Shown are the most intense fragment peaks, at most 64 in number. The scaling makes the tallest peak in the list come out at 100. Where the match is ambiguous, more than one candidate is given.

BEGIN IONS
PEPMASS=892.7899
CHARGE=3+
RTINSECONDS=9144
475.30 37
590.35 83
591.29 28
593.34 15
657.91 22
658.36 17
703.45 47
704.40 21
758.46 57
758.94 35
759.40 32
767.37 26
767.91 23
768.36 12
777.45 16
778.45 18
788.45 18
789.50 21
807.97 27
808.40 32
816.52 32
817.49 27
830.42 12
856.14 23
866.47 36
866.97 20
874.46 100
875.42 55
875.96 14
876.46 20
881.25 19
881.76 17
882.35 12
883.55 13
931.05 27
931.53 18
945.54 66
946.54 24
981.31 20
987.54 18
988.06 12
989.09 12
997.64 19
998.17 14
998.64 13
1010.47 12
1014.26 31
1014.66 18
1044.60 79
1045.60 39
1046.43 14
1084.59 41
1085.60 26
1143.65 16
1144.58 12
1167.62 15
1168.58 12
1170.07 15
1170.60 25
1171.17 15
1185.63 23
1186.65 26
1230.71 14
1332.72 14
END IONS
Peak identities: [(475.30, "y3 +HYR"), (590.35, "y4 +N(+0.98)"), (703.45, "y5 +I"), (816.52, "y6 +L"), (945.54, "y7 +E"), (1044.60, "y8 +V"), (1143.65, "y9 +V"), (1230.71, "y10 +S"), (874.46, "b5"), (1084.59, "b7 +PL"), (1185.63, "b8 +T"), (1332.72, "b9 +F"), (767.37, "b11++ +NS"), (866.47, "b13++ +VV"), (931.05, "b14++ +E"), (987.54, "b15++ +L"), (1170.07, "b18++ +IN(+0.98)H"), (1167.62, "b8-H2O"), (758.46, "b11-H2O++"), (807.97, "b12-H2O++"), (591.29, "y4 isotope"), (704.40, "y5 isotope"), (875.42, "b5 isotope"), (946.54, "y7 isotope"), (1045.60, "y8 isotope"), (1085.60, "b7 isotope"), (1144.58, "y9 isotope"), (1168.58, "b8-H2O isotope")]
Candidates: {"(+304.21)-YGFSDPLTFNSVVELIN(+0.98)HYR": "confident"}
Molecular formula: C117[13C]7H182N29[15N]O36; Monoisotopic mass: 2675.3538 Da; Precursor error: -2.2 ppm; Matched intensity: 59%; Bond coverage: 13 of 19; Protein: Phosphatidylinositol 3-kinase regulatory subunit alpha (Pik3r1, P26450); Protein positions: 390-409; Protein's organism: Mus musculus

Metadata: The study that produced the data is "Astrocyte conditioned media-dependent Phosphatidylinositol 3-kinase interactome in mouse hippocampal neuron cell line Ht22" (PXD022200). The material is from Mus musculus. Recorded for this sample: strain: Ht22; material: cells; extract: PI3K p85 immunoprecipitate; mixed channels: astrocyte conditioned media x3, cell-free media x3, blocking-peptide negative control. Enzyme used for proteolysis: trypsin. Recorded with CID fragmentation (instrument: Orbitrap Fusion). Fragment m/z values are accurate only to about 0.5.